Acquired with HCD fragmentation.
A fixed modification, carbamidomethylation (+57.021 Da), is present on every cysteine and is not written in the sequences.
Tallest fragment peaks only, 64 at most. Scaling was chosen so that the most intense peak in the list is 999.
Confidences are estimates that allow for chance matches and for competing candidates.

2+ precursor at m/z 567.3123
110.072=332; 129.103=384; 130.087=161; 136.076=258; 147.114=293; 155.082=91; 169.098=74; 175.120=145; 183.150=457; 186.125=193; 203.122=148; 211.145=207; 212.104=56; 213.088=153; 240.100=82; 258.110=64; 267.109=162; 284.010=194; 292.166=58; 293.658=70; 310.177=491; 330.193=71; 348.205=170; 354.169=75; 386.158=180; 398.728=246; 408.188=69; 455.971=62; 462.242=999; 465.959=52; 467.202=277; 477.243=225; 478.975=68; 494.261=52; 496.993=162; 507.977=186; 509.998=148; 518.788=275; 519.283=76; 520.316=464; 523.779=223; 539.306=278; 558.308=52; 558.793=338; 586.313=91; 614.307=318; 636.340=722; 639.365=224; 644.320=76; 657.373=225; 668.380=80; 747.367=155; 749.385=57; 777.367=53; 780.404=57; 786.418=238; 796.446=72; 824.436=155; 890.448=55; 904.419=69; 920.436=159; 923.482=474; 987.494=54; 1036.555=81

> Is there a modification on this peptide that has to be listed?
No, nothing to report.

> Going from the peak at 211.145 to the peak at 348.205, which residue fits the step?
The residue mass of histidine (H) is 137.059, which matches the gap of 137.060.

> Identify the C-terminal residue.
It is lysine (K).

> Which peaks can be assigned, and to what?
110.072 (imm(H)); 129.103 (y1-H2O); 130.087 (y1-NH3); 136.076 (imm(Y)); 147.114 (y1); 183.150 (a2); 211.145 (b2); 267.109 (HE internal); 292.166 (y2-H2O); 310.177 (y2); 330.193 (b3-H2O); 348.205 (b3); 462.242 (y7++); 477.243 (b4); 494.261 (b8++); 518.788 (y8++); 520.316 (y4); 558.308 (precursor-H2O++); 558.793 (precursor-NH3++); 586.313 (a5); 614.307 (b5); 657.373 (y5); 786.418 (y6); 796.446 (a7); 824.436 (b7); 923.482 (y7); 1036.555 (y8)

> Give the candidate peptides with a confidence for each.
PLHEHPLYK
Confidence in the match: firm

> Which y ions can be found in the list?
y1, y2, y4, y5, y6, y7 and y8.

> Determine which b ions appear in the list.
b2, b3, b4, b5, b7 and b8.

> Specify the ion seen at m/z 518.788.
m/z 518.788 is due to y8++, that is, the last 8 residues (LHEHPLYK), charge 2+.

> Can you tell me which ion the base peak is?
The ion observed at m/z 462.242 is y7++. It represents the last 7 residues (HEHPLYK), charge 2+.